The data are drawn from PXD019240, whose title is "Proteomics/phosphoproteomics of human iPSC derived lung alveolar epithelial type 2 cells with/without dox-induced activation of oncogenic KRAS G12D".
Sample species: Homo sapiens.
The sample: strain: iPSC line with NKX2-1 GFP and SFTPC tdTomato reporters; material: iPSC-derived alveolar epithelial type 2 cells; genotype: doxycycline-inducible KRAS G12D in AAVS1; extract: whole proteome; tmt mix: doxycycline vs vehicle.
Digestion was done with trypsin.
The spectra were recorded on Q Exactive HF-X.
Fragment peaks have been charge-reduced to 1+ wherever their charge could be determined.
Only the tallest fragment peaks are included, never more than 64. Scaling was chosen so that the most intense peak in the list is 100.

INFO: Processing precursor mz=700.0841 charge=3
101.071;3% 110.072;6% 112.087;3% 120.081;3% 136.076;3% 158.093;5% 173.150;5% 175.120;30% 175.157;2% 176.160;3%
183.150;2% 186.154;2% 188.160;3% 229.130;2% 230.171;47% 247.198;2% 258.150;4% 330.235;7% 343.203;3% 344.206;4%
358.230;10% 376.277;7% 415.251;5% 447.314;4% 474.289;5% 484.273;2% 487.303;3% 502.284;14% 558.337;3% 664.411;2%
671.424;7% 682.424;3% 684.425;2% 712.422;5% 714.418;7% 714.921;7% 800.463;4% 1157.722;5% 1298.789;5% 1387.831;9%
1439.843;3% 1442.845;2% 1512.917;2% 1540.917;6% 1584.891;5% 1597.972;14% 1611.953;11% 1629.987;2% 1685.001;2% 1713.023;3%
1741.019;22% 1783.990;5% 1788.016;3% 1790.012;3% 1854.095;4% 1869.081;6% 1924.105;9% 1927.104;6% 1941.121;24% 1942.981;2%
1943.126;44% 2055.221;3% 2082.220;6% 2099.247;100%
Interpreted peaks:
101.07 imm(Q)
112.09 imm(R-17)
158.09 y1-17
175.12 y1
229.13 y2-17
230.17 whole tag
330.24 a1
358.23 b1
415.25 b2
474.29 a3
484.27 b3-18
487.30 y4
502.28 b3
558.34 y5
671.42 y6
684.43 a5
712.42 b5
714.42 b9^2
714.92 b9^2 M+1
800.46 y7
1157.72 y8
1298.79 b8
1512.92 a10
1540.92 b10
1611.95 b11
1741.02 y14
Matches:
  (+229.16)-QGSPLTQK(+229.16)ELAQLAR, probability 99%
Mods: a TMT 6/10/11-plex tag on the N-terminus and a TMT 6/10/11-plex tag on K8
Error: -0.3 ppm
Bonds covered: 10 of 14
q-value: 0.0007
Protein match: Spastin (SPAST, Q9UBP0)
Neutral mass: 2097.230 Da
Residues whose order the peaks leave open: P4-L5, T6-Q7, Q12-A14